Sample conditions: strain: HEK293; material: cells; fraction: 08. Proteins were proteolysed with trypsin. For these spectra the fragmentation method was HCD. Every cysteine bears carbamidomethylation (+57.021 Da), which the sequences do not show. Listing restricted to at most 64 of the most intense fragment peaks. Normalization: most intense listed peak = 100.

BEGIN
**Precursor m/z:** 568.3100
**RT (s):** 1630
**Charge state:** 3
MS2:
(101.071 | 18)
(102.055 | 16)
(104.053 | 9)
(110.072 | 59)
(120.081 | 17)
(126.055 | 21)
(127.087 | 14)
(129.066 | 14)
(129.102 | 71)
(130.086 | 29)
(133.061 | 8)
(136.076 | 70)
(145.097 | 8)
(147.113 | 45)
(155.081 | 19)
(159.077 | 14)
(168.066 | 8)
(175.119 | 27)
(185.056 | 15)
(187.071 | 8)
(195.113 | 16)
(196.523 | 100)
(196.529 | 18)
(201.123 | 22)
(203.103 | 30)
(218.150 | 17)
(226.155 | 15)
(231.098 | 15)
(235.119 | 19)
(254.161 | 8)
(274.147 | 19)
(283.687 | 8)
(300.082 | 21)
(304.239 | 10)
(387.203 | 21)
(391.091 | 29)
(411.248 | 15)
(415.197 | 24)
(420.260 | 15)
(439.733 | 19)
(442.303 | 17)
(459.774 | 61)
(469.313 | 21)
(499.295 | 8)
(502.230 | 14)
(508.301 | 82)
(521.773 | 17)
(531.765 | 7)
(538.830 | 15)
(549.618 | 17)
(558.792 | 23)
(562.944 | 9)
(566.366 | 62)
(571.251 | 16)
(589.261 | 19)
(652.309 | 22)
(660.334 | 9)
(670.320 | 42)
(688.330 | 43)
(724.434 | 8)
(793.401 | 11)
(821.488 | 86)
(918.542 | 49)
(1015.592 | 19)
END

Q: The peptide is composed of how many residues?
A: 17 residues long.

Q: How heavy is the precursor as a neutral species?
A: By the relation M = (m/z − 1.00728) × 3, M is 1701.908 Da.

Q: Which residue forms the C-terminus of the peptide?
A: Lysine (K).

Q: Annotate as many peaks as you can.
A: y1 = 147.11, y4 = 469.31, y5 = 566.37, y5^2 = 283.69, y7 = 724.43, y8 = 821.49, y8^2 = 411.25, y9 = 918.54, y9^2 = 459.77, y10 = 1015.59, y10^2 = 508.30, b2 = 155.08, b4 = 415.20, b5 = 502.23, b6 = 589.26, b7 = 688.33, y1-H2O = 129.10, y1-NH3 = 130.09, y10-H2O^2 = 499.30, b6-H2O = 571.25, b7-H2O = 670.32, a2 = 127.09, a4 = 387.20, a7 = 660.33, internal-SA = 159.08, internal-PP = 195.11, internal-PK = 226.16, internal-PPPK = 420.26, Y immonium = 136.08

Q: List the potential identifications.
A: PGPYSSVPPPSAPPPKK
How sure: 99%

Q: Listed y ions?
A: y1, y4, y5, y7, y8, y9 and y10.

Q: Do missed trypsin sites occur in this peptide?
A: The enzyme failed to cut after K16, giving a count of 1.

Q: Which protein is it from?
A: Nucleolar and coiled-body phosphoprotein 1 (NOLC1, Q14978), residues 286 to 302.

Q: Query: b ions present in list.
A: b2, b4, b5, b6 and b7.